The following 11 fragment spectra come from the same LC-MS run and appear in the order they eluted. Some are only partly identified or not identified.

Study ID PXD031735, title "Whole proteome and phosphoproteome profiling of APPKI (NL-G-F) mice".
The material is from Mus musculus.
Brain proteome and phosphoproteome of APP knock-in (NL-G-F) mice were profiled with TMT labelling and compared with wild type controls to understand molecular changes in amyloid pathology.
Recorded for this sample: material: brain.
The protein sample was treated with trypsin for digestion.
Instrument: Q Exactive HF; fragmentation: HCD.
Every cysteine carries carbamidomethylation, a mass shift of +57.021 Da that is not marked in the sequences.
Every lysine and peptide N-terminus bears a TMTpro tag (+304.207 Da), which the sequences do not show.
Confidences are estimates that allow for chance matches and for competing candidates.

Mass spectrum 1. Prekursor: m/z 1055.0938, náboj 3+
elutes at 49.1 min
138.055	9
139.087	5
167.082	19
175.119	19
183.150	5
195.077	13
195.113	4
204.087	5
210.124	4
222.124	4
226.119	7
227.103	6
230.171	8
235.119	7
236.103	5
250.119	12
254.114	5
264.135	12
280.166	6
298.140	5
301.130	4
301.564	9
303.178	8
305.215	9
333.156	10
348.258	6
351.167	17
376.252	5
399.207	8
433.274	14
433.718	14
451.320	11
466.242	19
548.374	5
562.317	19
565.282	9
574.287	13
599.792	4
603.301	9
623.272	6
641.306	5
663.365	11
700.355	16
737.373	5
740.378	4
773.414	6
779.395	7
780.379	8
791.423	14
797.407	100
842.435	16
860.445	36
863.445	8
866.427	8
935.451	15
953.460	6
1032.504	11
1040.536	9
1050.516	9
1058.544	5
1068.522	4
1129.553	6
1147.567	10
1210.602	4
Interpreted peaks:
y1 +R: 175.119
y2 +Q: 303.178
y3 +Y: 466.242
y4 +H: 603.301
y5 +P: 700.355
y6 +P: 797.407
y6(2+): 399.207
y10(2+): 623.272
b1 +Q: 433.274
b2 +E: 562.317
b3 +T: 663.365
b4 +Q: 791.423
y6-NH3: 780.379
y7-H3PO4: 866.427
y7-H3PO4(2+): 433.718
y8-H3PO4: 953.460
y9-H3PO4: 1050.516
y10-H3PO4: 1147.567
y10-H3PO4(2+): 574.287
b4-H2O: 773.414
b5-H3PO4: 860.445
b7-H3PO4: 1058.544
internal PP: 195.113
internal PH: 235.119
internal HY: 301.130
whole tag: 305.215
Peptide call: QETQS(ph)PTM(ox)S(ph)PLAS(ph)PPSS(ph)PPHYQR
Confidence in the match: 95%
Other candidates: none
Chemical formula: C116[13C]7H196N32[15N]2O53P4S
Precursor error: +2.0 ppm
Neutral mass: 3162.260 Da

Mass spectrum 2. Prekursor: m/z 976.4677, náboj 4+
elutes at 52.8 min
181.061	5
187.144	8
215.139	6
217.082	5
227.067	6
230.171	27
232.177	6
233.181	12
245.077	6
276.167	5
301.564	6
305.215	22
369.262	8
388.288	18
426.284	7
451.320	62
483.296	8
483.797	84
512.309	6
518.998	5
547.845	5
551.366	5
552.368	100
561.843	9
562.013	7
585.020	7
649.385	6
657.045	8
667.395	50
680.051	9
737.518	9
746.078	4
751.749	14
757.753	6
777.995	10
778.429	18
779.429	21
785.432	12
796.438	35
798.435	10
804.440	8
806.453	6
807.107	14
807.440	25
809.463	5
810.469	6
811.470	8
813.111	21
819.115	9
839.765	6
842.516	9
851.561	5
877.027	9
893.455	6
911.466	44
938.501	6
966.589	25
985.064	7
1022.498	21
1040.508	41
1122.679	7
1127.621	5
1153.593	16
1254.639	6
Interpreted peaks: none made
Peptide call: no confident match
Neutral mass: 3901.842 Da

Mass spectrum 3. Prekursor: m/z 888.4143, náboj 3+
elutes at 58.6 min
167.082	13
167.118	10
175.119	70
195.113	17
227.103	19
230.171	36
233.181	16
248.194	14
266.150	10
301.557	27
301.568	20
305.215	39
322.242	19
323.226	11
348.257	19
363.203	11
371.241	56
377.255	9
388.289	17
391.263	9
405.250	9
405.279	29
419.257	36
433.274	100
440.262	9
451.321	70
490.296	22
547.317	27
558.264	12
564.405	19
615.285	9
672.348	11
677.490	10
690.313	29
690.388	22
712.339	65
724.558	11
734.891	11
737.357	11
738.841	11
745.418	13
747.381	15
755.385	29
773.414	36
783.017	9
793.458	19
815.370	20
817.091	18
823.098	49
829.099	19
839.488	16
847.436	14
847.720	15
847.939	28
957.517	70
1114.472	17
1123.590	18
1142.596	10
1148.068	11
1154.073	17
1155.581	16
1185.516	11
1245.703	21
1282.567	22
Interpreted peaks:
y1 +R: 175.119
y3 +PV: 371.241
b1 +N: 419.257
b2 +A: 490.296
b3 +G: 547.317
b5 +PE: 773.414
b10(2+): 672.348
y4-H3PO4: 440.262
y7-H3PO4: 747.381
y9-H3PO4: 957.517
b12-H3PO4(2+): 755.385
a1: 391.263
a5: 745.418
whole tag: 305.215
Peptide call: NAGPEPETSRPS(ph)PLGSYS(ph)PVR as its M+1 isotope
Confidence in the match: 65%
Other candidates: none of these, probability 35%
Neutral mass: 2662.221 Da (M+1 peak)

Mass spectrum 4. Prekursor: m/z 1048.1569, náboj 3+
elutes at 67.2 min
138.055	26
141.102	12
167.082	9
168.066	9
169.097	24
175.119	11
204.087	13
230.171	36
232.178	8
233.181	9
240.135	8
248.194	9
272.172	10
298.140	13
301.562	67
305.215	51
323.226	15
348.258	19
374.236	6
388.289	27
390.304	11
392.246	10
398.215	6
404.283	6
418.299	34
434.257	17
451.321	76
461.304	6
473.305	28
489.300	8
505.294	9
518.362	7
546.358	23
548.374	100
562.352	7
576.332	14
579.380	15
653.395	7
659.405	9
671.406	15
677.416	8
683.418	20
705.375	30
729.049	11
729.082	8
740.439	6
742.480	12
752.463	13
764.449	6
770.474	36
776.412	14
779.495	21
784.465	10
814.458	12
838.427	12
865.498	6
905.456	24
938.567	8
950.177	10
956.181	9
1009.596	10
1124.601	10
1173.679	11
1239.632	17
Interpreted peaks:
y1 +K: 451.321
y2 +Q: 579.380
y4 +SI: 779.495
b1 +L: 418.299
b2 +Q: 546.358
b3 +H: 683.418
b4 +T: 784.465
b7(2+) +GPA: 505.294
b8 +D: 1124.601
b9 +D: 1239.632
y2-NH3: 562.352
y8-H3PO4: 1173.679
a1: 390.304
a2: 518.362
whole tag: 305.215
Peptide call: LQHTGPADDGAT(ph)RS(ph)PS(ph)IDSIQK
Confidence in the match: 95%
Other candidates: none
Chemical formula: C111[13C]14H209N32[15N]4O51P3
Precursor error: +1.8 ppm
Neutral mass: 3141.449 Da

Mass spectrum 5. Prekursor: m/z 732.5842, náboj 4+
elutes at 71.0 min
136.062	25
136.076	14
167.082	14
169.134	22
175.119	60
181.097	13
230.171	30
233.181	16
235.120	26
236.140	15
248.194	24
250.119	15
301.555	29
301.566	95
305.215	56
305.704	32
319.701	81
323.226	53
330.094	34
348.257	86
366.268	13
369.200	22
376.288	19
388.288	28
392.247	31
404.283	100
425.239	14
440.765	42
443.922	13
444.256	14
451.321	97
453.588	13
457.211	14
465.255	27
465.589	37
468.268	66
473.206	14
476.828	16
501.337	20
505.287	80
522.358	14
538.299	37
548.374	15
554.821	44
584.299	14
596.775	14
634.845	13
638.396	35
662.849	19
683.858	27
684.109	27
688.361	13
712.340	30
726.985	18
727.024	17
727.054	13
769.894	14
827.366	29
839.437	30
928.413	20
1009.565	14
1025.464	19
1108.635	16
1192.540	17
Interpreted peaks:
y1 +R: 175.119
y3 +GH: 369.200
y4 +V: 468.268
y6 +ED: 712.340
y7 +D: 827.366
y8 +T: 928.413
y9 +P: 1025.464
b1 +V: 404.283
b2 +P: 501.337
b3 +H: 638.396
b3(2+): 319.701
b5(2+) +LE: 440.765
b6 +E: 1009.565
b6(2+): 505.287
b7 +V: 1108.635
b7(2+): 554.821
b9-H3PO4(2+): 662.849
a1: 376.288
whole tag: 305.215
Peptide call: VPHLEEVM(ox)S(ph)PVTT(ph)PTDEDVGHR as its M+2 isotope
Confidence in the match: 70%
Other candidates: VPHLEEVM(ox)S(ph)PVT(ph)TPTDEDVGHR as its M+2 isotope, probability 25%
Same sequence; the site is what is uncertain.
Neutral mass: 2926.308 Da (M+2 peak)

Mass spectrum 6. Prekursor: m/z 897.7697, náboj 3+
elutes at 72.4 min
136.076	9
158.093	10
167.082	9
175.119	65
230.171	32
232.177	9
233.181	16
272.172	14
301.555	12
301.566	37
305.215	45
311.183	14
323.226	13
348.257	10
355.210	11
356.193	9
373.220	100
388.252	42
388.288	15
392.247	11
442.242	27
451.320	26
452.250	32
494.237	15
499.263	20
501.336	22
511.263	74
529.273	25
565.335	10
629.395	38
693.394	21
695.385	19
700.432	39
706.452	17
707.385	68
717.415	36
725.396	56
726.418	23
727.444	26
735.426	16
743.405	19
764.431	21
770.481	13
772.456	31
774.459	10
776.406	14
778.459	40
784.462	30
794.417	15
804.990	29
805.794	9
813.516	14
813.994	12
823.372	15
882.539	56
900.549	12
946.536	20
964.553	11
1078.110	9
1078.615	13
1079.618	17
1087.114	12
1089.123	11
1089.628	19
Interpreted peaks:
y1 +R: 175.119
y3 +PT: 373.220
y7: 823.372
b1 +M(ox): 452.250
b2 +L: 565.335
b3 +Q: 693.394
b4 +A: 764.431
y1-NH3: 158.093
y3-H2O: 355.210
y3-NH3: 356.193
y4-H3PO4: 442.242
y5-H3PO4: 529.273
y7-H3PO4: 725.396
b2-CH4SO: 501.336
b3-CH4SO: 629.395
b4-CH4SO: 700.432
b5-CH4SO: 813.516
b6-H3PO4: 946.536
whole tag: 305.215
Peptide call: M(ox)LQALS(ph)PKQS(ph)PVSS(ph)PTR
Confidence in the match: 95%
Other candidates: none
Chemical formula: C94[13C]14H188N25[15N]4O41P3S
Precursor error: +2.6 ppm
Neutral mass: 2690.287 Da

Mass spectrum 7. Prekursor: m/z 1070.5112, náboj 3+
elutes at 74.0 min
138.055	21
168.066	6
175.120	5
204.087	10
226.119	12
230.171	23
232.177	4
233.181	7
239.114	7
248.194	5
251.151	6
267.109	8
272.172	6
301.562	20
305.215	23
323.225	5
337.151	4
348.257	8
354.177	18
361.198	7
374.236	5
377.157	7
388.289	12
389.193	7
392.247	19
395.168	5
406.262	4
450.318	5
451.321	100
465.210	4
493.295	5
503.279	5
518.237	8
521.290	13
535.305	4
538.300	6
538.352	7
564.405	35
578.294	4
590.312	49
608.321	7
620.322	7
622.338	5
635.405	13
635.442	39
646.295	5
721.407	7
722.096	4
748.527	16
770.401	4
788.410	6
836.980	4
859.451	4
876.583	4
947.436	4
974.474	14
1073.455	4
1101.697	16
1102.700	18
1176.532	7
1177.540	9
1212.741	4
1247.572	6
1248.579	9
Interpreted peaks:
y1 +K: 451.321
y2 +I: 564.405
y3 +A: 635.442
y4 +I: 748.527
y5 +Q: 876.583
y7 +PQ: 1101.697
b1 +S: 392.247
b2 +E: 521.290
b2-H2O: 503.279
b3-H3PO4: 590.312
b5-H3PO4: 788.410
b6-H3PO4: 859.451
b7-H3PO4: 974.474
b9-H3PO4: 1176.532
b10-H3PO4: 1247.572
a2: 493.295
internal QP: 226.119
internal HE-CO: 239.114
internal LH: 251.151
internal HE: 267.109
internal QPQ: 354.177
internal HEQ-H2O: 377.157
internal HEQ: 395.168
internal PQQIA: 538.300
whole tag: 305.215
y7 isotope: 1102.700
b9-H3PO4 isotope: 1177.540
b10-H3PO4 isotope: 1248.579
Peptide call: SES(ph)PTADSDASS(ph)LHEQPQQIAIK as its M+2 isotope
Confidence in the match: 30%
Other candidates: SESPT(ph)ADSDASS(ph)LHEQPQQIAIK as its M+2 isotope, probability 25%; SES(ph)PTADSDAS(ph)SLHEQPQQIAIK as its M+2 isotope, probability 20%; SESPT(ph)ADSDAS(ph)SLHEQPQQIAIK as its M+2 isotope, probability 20%
Same sequence; the site is what is uncertain.
Neutral mass: 3208.512 Da (M+2 peak)

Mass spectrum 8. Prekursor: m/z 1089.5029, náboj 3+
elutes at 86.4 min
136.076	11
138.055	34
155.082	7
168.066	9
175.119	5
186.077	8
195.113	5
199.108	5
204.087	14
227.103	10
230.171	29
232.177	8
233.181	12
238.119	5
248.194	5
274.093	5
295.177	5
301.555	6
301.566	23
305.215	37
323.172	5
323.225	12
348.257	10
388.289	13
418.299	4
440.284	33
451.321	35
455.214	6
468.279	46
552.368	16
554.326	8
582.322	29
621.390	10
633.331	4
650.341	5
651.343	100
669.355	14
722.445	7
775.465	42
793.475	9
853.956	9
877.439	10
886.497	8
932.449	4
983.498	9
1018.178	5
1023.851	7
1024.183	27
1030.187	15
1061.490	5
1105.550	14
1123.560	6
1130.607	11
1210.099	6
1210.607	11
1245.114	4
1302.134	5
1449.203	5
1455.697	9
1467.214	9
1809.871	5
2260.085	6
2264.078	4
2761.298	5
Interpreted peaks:
y1 +K: 451.321
y2 +T: 552.368
b1 +Y: 468.279
b2 +N: 582.322
y3-H3PO4: 621.390
y5-H3PO4: 775.465
y8-H3PO4: 1130.607
y13-H3PO4(2+): 853.956
y19-H3PO4(2+): 1210.099
b3-H3PO4: 651.343
b5-H3PO4: 877.439
b7-H3PO4: 1105.550
a1: 440.284
a2: 554.326
internal PG: 155.082
internal PE-CO: 199.108
internal PE: 227.103
internal PELD: 455.214
imm. Y: 136.076
whole tag: 305.215
y19-H3PO4(2+) isotope: 1210.607
Peptide call: YNS(ph)PELDEEGYSIRPEEPGS(ph)TK as its M+1 isotope
Confidence in the match: 90%
Other candidates: none
Chemical formula: C123[13C]14H213N29[15N]4O54P2
Neutral mass: 3265.487 Da (M+1 peak)

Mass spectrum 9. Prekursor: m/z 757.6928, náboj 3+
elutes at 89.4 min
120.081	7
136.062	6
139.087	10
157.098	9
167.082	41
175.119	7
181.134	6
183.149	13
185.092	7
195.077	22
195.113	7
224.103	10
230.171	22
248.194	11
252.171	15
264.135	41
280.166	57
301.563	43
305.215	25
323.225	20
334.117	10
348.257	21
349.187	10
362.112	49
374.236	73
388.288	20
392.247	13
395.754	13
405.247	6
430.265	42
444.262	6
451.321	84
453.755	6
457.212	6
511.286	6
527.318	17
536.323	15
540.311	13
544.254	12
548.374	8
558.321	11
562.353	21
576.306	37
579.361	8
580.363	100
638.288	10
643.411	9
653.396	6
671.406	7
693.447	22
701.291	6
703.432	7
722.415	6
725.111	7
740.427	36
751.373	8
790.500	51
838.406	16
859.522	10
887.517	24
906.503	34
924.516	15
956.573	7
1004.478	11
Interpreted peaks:
y1 +K: 451.321
y2 +E: 580.363
y3 +I: 693.447
y4 +P: 790.500
y4(2+): 395.754
y7(2+) +PPS(ph): 576.306
y2-H2O: 562.353
y5-H3PO4: 859.522
y5-H3PO4(2+): 430.265
y6-H3PO4: 956.573
y7-H3PO4(2+): 527.318
b3-H3PO4: 558.321
b3-H2O: 638.288
b4-H3PO4: 671.406
b4-H2O: 751.373
b5-H3PO4: 838.406
internal PPS(ph): 362.112
internal PPS(ph)PIE: 701.291
whole tag: 305.215
Peptide call: S(ph)PSLS(ph)PSPPS(ph)PIEK
Confidence in the match: 70%
Other candidates: SPS(ph)LS(ph)PSPPS(ph)PIEK, probability 25%
Same sequence; the site is what is uncertain.
Neutral mass: 2270.057 Da

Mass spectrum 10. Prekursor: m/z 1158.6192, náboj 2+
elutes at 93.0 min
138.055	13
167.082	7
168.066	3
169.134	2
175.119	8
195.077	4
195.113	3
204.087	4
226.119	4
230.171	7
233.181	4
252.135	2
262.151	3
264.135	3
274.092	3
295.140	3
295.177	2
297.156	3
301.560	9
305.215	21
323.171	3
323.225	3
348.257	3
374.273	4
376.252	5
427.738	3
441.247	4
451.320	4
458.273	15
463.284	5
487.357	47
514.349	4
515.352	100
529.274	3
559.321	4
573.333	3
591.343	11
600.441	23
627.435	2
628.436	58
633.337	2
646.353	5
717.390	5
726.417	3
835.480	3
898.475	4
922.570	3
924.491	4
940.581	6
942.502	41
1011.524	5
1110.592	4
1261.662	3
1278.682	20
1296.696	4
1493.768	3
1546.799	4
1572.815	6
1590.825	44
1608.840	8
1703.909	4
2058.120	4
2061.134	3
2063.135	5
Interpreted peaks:
y1 +R: 175.119
y2 +S: 262.151
y4 +PV: 458.273
y5 +T: 559.321
y6 +S: 646.353
y7 +A: 717.390
y9 +PQ: 942.502
b2 +PL: 515.352
b3 +L: 628.436
b6 +PSQ: 940.581
y4-NH3: 441.247
y9-H2O: 924.491
y10-H3PO4: 1011.524
y11-H3PO4: 1110.592
y13-H3PO4: 1278.682
y15-H3PO4: 1493.768
y16-H3PO4: 1590.825
y17-H3PO4: 1703.909
b6-H2O: 922.570
a1: 374.273
a2: 487.357
a3: 600.441
internal QP: 226.119
internal QPA: 297.156
whole tag: 305.215
Peptide call: PLLPSQPAVS(ph)PQASTPVSR
Confidence in the match: 99%
Other candidates: none
Chemical formula: C93[13C]7H168N25[15N]2O33P
Precursor error: +1.2 ppm
Neutral mass: 2315.224 Da

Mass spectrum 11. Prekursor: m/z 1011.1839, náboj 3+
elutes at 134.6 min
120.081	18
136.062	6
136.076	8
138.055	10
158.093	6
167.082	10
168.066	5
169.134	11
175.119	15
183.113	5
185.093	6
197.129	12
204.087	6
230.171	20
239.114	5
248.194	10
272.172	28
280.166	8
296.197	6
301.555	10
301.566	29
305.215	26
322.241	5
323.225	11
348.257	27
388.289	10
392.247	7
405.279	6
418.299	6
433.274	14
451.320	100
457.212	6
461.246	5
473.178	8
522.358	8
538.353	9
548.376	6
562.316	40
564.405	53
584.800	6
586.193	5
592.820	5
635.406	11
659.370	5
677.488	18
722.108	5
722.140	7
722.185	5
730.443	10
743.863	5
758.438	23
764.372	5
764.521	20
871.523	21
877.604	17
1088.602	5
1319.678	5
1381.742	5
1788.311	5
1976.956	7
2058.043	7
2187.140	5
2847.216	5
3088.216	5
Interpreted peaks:
y1 +K: 451.320
y2 +I: 564.405
y3 +L: 677.488
y4 +S: 764.521
y5 +L: 877.604
b1 +Q: 433.274
b2 +E: 562.316
b3 +P: 659.370
b4 +V: 758.438
b5 +I: 871.523
b9-H3PO4: 1319.678
a1: 405.279
a4: 730.443
internal PS-H2O: 167.082
internal PV-CO: 169.134
internal PS: 185.093
internal PV: 197.129
imm. Y: 136.076
whole tag: 305.215
Peptide call: QEPVIS(ph)ESYNGST(ph)PSILSLIK as its M+1 isotope
Confidence in the match: 25%
Other candidates: QEPVISES(ph)YNGST(ph)PSILSLIK as its M+1 isotope, probability 20%; QEPVISESYNGS(ph)T(ph)PSILSLIK as its M+1 isotope, probability 10%; QEPVIS(ph)ESYNGS(ph)TPSILSLIK as its M+1 isotope, probability 5%; none of these, probability 40%
Same sequence; the site is what is uncertain.
Neutral mass: 3030.530 Da (M+1 peak)